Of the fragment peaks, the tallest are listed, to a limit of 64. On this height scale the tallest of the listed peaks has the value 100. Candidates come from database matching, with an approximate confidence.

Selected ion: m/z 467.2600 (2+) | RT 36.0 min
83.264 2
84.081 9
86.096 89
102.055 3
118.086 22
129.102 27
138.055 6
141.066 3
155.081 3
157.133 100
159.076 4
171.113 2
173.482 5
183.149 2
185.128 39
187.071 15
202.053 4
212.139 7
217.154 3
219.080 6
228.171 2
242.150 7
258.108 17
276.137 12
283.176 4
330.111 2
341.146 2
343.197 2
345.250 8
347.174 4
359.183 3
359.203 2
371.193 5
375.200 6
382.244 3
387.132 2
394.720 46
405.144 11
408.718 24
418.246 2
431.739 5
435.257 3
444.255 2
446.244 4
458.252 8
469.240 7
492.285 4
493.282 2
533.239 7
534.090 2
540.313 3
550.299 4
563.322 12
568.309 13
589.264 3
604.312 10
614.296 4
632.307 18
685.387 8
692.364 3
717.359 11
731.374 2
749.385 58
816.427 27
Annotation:
mz,ion
118.09,y1
217.15,y2
345.25,y3
492.29,y4
563.32,y5
692.36,y6
749.39,y7
375.20,y7^2
431.74,y8^2
185.13,b2
242.15,b3
371.19,b4
589.26,b6
717.36,b7
359.18,b7^2
816.43,b8
408.72,b8^2
685.39,y7-CH4SO
731.37,y7-H2O
157.13,a2
343.20,a4
435.26,prec-CH4SO^2
458.25,prec-H2O^2
159.08,internal GE-CO
171.11,internal LG
187.07,internal GE
219.08,internal AM[Oxidation]
228.17,internal KV
258.11,internal GEA
276.14,internal M[Oxidation]K
347.17,internal AM[Oxidation]K
405.14,internal GEAM[Oxidation]
446.24,internal AM[Oxidation]KV
84.08,imm. K-NH3
86.10,imm. L/I
102.06,imm. E
Sequences that fit:
1) ALGEAM[Oxidation]KVV - 0.99
PTMs: oxidation on M6; Bond coverage: 8 of 8; Organism: Homo sapiens; Order not shown by the fragments: none

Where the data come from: Source organism: Homo sapiens. No enzymatic digestion preceded the measurement of these peptides. Fragmentation was carried out by HCD, with Orbitrap Fusion as the instrument.